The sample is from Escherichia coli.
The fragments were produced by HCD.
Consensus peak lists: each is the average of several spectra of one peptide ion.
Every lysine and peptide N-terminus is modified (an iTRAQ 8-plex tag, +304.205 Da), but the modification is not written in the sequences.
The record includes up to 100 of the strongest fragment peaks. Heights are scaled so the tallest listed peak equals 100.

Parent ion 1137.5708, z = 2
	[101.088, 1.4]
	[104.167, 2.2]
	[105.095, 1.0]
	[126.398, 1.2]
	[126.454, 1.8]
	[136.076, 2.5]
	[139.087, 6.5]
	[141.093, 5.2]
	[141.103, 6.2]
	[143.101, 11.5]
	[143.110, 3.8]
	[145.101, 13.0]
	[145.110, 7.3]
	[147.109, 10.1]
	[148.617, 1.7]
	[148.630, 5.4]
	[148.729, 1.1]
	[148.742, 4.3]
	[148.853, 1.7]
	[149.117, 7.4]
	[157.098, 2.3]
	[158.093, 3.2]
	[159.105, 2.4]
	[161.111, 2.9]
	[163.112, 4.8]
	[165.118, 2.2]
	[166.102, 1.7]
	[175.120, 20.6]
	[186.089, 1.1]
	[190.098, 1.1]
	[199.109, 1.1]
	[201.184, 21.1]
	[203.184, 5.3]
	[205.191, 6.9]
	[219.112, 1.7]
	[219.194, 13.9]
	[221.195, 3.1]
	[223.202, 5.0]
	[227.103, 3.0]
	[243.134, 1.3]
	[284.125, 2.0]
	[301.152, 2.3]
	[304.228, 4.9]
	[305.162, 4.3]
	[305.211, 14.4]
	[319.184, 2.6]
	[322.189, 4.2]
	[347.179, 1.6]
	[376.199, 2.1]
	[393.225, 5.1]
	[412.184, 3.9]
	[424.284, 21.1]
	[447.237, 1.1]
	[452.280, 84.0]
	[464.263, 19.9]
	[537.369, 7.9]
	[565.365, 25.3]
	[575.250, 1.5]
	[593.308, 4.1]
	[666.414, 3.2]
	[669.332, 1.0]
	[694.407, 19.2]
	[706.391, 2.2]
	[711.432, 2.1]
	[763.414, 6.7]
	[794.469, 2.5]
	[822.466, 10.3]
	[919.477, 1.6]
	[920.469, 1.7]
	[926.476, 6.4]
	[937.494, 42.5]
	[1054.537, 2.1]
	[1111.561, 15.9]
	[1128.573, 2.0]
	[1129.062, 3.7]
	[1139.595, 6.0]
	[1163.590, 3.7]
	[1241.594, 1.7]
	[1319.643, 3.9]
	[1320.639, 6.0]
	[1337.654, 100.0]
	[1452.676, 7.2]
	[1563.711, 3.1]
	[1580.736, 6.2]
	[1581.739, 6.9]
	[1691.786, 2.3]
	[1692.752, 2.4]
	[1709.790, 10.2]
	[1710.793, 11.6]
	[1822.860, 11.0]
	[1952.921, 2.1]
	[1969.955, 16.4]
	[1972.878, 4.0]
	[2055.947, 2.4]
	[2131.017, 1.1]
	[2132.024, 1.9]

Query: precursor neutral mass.
2273.127 Da; that is (m/z − 1.00728) times 2.

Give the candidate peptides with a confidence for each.
FIEQDPEGQYGLEAAFR [high, 99%]

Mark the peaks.
175.120 [y1] | 322.189 [y2] | 393.225 [y3] | 464.263 [y4] | 593.308 [y5] | 706.391 [y6] | 763.414 [y7] | 926.476 [y8] | 1054.537 [y9] | 1111.561 [y10] | 1337.654 [y12] | 669.332 [y12++] | 1452.676 [y13] | 1580.736 [y14] | 1709.790 [y15] | 1822.860 [y16] | 452.280 [b1] | 565.365 [b2] | 694.407 [b3] | 822.466 [b4] | 937.494 [b5] | 1163.590 [b7] | 158.093 [y1-NH3] | 305.162 [y2-NH3] | 376.199 [y3-NH3] | 447.237 [y4-NH3] | 1319.643 [y12-H2O] | 1320.639 [y12-NH3] | 1563.711 [y14-NH3] | 1691.786 [y15-H2O] | 1692.752 [y15-NH3] | 919.477 [b5-H2O] | 920.469 [b5-NH3] | 424.284 [a1] | 537.369 [a2] | 666.414 [a3] | 794.469 [a4] | 1128.573 [prec-H2O++] | 1129.062 [prec-NH3++] | 186.089 [int(GQ)] | 199.109 [int(PE-CO)] | 219.112 [int(AF)] | 227.103 [int(PE)] | 243.134 [int(IE)] | 284.125 [int(PEG)] | 412.184 [int(PEGQ)] | 575.250 [int(PEGQY)] | 136.076 [Imm-Y] | 305.211 [intact tag] | 1581.739 [y14 isotope] | 1710.793 [y15 isotope]

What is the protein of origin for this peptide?
DNA-directed RNA polymerase subunit beta (rpoB, P0A8V2), residues 38 to 54.

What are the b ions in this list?
b1, b2, b3, b4, b5 and b7.

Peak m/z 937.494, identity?
The m/z 937.494 peak is b5, meaning the first 5 residues (FIEQD), charge 1+.